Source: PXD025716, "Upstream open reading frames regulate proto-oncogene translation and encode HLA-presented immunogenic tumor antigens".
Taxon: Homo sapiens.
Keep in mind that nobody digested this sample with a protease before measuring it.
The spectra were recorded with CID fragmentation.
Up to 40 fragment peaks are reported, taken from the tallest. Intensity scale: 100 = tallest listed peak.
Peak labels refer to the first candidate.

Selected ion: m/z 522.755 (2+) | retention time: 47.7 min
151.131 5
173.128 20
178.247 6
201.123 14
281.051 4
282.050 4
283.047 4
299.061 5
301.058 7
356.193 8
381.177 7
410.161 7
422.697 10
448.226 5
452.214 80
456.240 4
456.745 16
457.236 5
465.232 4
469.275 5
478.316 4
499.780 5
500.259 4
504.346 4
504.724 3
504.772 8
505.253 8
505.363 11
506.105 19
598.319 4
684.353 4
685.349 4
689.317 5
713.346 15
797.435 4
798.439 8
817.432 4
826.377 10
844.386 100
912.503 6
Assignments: 356.193 y3, 469.275 y4, 598.319 y5, 713.346 y6, 844.386 y7, 422.697 y7(2+), 201.123 b2, 689.317 b6, 826.377 b7, 173.128 a2
Call: TVMDEIHTV
Conf.: confident, 99%
PTMs: none
Formula: C44H73N11O16S
Monoisotopic mass: 1043.4957 Da
Share of listed intensity explained: 43%
Bond coverage: 6 of 8
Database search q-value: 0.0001
Protein's organism: Homo sapiens
Order taken from the database: T1-V2, T8-V9